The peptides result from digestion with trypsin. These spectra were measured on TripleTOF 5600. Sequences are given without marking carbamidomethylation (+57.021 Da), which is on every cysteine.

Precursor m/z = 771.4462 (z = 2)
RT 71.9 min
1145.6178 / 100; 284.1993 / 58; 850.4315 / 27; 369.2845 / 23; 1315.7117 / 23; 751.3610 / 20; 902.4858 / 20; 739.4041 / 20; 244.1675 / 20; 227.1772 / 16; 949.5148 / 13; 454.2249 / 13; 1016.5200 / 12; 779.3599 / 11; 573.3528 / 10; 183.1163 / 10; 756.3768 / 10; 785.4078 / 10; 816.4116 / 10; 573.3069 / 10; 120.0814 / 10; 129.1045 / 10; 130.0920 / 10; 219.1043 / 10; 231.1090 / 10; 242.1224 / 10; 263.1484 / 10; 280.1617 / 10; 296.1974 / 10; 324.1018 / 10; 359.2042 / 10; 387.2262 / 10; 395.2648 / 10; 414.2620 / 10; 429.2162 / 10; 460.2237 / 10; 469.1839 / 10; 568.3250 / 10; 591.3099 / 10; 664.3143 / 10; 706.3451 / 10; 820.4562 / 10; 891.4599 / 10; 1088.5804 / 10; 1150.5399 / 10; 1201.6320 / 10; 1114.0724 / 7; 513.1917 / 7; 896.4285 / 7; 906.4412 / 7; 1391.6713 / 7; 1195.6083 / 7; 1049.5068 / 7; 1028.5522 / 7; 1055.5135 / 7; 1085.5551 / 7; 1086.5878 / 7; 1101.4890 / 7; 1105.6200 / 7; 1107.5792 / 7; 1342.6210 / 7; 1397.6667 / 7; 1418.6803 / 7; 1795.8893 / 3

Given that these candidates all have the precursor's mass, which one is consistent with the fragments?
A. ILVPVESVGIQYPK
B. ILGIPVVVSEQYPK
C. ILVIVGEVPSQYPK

Choice B (ILGIPVVVSEQYPK). Matches (b and y ions) = 3 for A, 9 for B and 3 for C.

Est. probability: 99%
Ion assignments: 227.1772 = b2 | 244.1675 = y2 | 284.1993 = b3 | 296.1974 = internal PVV | 395.2648 = internal PVVV | 573.3069 = y10++ | 751.3610 = y6 | 850.4315 = y7 | 949.5148 = y8 | 1145.6178 = y10 | 1315.7117 = y12